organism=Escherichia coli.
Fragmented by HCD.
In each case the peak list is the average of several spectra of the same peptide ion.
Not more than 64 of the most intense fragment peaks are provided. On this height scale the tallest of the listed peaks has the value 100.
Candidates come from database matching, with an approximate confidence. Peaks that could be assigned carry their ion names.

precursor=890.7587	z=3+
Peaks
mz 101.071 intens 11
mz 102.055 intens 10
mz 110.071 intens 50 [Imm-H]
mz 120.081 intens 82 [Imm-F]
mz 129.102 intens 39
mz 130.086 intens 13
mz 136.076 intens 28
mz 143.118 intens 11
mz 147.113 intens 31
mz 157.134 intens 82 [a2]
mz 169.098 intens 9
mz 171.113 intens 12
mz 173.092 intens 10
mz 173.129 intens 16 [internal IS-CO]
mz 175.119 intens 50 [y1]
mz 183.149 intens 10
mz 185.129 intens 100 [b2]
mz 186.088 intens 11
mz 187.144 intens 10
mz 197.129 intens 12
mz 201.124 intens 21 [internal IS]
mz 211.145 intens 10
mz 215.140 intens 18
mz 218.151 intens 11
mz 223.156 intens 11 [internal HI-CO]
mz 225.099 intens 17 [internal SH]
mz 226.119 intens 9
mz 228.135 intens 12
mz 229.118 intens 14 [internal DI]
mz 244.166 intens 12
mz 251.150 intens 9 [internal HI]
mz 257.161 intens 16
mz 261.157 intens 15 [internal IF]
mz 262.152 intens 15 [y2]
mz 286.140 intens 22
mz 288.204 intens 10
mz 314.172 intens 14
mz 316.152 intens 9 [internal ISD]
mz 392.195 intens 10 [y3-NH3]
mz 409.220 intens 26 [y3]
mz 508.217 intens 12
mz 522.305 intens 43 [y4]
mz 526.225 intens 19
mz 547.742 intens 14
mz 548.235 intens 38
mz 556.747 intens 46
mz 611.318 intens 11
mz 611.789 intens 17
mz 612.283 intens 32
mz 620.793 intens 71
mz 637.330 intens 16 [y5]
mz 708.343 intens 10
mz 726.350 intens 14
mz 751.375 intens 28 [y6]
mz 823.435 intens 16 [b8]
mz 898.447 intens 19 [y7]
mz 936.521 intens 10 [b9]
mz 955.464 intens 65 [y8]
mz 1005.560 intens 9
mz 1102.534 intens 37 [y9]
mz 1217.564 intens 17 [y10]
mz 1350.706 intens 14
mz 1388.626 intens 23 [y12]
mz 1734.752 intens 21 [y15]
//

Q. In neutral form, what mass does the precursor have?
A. In daltons, 2669.254, from (m/z − 1.00728) × 3.

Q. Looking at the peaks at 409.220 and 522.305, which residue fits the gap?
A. The gap equals 113.085 and corresponds to leucine or isoleucine (L/I), which has a residue mass of 113.084.

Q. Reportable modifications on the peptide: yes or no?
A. Reportable modification: yes; carbamidomethylation on C11.

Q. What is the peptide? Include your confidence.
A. IAISDVSHISC[+57.0215]VGNDFGFNDIFSR
Posterior probability: 0.99

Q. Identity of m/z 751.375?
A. m/z 751.375 is assigned as y6, that is, the last 6 residues (NDIFSR), charge 1+.